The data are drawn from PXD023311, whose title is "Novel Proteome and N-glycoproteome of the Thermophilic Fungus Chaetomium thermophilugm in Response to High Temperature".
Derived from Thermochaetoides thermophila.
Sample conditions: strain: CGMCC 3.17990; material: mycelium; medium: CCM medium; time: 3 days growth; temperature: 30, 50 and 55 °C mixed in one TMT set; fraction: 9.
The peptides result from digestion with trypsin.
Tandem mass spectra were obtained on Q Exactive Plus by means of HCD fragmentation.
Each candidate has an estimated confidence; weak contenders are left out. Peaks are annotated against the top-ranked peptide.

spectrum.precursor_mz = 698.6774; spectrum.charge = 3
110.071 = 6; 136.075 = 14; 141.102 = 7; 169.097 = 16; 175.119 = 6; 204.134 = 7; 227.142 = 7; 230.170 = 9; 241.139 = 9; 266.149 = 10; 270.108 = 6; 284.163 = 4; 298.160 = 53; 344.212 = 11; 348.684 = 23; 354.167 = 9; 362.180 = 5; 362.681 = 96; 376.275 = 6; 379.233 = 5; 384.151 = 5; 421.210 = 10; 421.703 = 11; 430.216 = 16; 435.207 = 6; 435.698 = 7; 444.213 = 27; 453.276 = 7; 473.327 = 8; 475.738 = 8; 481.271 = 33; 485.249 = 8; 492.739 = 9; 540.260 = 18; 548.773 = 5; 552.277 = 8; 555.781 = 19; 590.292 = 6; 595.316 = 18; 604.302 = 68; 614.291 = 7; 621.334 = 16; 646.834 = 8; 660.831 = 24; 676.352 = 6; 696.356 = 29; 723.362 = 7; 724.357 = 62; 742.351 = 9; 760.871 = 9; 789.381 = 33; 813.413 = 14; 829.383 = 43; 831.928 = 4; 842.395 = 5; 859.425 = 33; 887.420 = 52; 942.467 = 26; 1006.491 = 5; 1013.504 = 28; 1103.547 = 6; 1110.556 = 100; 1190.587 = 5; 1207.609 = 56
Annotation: 175.12 = y_1 +R, 485.25 = y_3 +FY, 614.29 = y_4 +E, 742.35 = y_5 +Q, 829.38 = y_6 +S, 942.47 = y_7 +I, 1013.50 = y_8 +A, 1110.56 = y_9 +P, 555.78 = y_9^2, 1207.61 = y_10 +P, 604.30 = y_10^2, 344.21 = b_1 +(tmt)-N, 481.27 = b_2 +H, 241.14 = b_2^2, 595.32 = b_3 +N, 298.16 = b_3^2, 724.36 = b_4 +E, 362.68 = b_4^2, 887.42 = b_5 +Y, 444.21 = b_5^2, 492.74 = b_6^2 +P, 1190.59 = y_10-NH3, 354.17 = b_4-NH3^2, 435.21 = b_5-H2O^2, 435.70 = b_5-NH3^2, 453.28 = a_2, 696.36 = a_4, 859.43 = a_5, 141.10 = int PA-CO, 169.10 = int PA, 266.15 = int PPA, 379.23 = int PPAI, 110.07 = H immonium, 136.08 = Y immonium, 230.17 = intact tag
Best hit: (tmt)-NHNEYPPAISQEFYR (confident)
Formula: C92[13C]4H137N24[15N]O28
Calculated monoisotopic mass: 2093.0169 Da
Precursor error: -3.1 ppm
Cleavages seen: 13 of 14
Source protein: Probable alpha/beta-glucosidase agdC (CTHT_0050770, G0SD45)
Location: 678-692
Observed mass: 2093.010 Da